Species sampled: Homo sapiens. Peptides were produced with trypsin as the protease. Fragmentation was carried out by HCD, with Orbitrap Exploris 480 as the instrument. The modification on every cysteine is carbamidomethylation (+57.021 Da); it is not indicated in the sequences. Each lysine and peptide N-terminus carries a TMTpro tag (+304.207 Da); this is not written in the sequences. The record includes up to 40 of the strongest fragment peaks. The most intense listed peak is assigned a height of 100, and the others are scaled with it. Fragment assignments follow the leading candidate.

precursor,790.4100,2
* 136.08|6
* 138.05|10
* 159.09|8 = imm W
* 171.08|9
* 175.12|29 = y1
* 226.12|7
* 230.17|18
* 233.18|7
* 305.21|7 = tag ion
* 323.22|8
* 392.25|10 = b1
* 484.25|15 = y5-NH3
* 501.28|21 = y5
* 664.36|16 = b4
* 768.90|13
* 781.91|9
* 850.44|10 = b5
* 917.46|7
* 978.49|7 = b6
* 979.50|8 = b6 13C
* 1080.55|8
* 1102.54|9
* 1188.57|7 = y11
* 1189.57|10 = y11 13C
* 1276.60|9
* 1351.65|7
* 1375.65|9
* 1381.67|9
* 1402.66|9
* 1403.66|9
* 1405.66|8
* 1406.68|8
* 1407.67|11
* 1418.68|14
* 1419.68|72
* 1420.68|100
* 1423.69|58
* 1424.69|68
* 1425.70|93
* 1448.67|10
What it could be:
#1 SSGQWQTPGATR (99%)
Chemical formula: C61[13C]7H107N19[15N]2O22
Theoretical neutral mass: 1578.8075 Da
Precursor error: -1.3 ppm
Cleavages seen: 6 of 11
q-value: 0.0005
Source protein: Complement C2 (C2, P06681)
Protein positions: 66-77